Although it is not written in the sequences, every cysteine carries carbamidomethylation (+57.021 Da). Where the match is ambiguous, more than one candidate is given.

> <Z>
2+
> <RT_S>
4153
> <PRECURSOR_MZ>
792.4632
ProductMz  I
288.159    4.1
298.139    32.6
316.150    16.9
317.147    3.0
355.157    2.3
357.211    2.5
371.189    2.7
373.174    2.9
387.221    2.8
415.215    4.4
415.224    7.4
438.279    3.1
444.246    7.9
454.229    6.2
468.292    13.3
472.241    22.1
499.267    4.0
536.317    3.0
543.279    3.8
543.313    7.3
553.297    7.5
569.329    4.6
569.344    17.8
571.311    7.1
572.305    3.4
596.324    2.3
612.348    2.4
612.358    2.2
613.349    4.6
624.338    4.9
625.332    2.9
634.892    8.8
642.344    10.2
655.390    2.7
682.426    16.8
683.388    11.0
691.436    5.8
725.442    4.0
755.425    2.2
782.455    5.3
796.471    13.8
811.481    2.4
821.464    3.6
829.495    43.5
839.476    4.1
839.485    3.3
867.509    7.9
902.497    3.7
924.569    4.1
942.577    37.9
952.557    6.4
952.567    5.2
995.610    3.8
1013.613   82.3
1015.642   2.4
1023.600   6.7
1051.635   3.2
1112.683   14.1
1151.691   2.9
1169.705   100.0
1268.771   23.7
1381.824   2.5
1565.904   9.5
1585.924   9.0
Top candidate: DSLVGVALFLTHLAK
Match confidence: confident, 99%
Mods: none
Calculated monoisotopic mass: 1582.9083 Da
Matched intensity: 78%
Source protein: Phosphoglucosamine mutase (glmM, A0A3M7TDI4)
Residues: 347-361
Neutral mass: 1582.912 Da
Assignments: 468.292 = y4, 569.344 = y5 +T, 682.426 = y6 +L, 829.495 = y7 +F, 942.577 = y8 +L, 1013.613 = y9 +A, 1112.683 = y10 +V, 1169.705 = y11 +G, 1268.771 = y12 +V, 634.892 = y12^2+, 691.436 = y13^2+ +L, 316.150 = b3 +DSL, 415.215 = b4 +V, 472.241 = b5 +G, 571.311 = b6 +V, 642.344 = b7 +A, 755.425 = b8 +L, 902.497 = b9 +F, 811.481 = y7-H2O, 924.569 = y8-H2O, 995.610 = y9-H2O, 1151.691 = y11-H2O, 298.139 = b3-H2O, 454.229 = b5-H2O, 553.297 = b6-H2O, 624.338 = b7-H2O, 288.159 = a3, 387.221 = a4, 444.246 = a5, 543.313 = a6, 357.211 = internal-SLVG, 499.267 = internal-FLTH

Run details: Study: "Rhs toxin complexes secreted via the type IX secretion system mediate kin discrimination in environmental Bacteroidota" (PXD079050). Sample species: Chryseobacterium nematophagum. Conditions of this sample: material: culture supernatant (secreted proteins); genotype: wild type; time: overnight culture; extract: TCA precipitation. Proteolytic enzyme: trypsin. Instrument = timsTOF HT.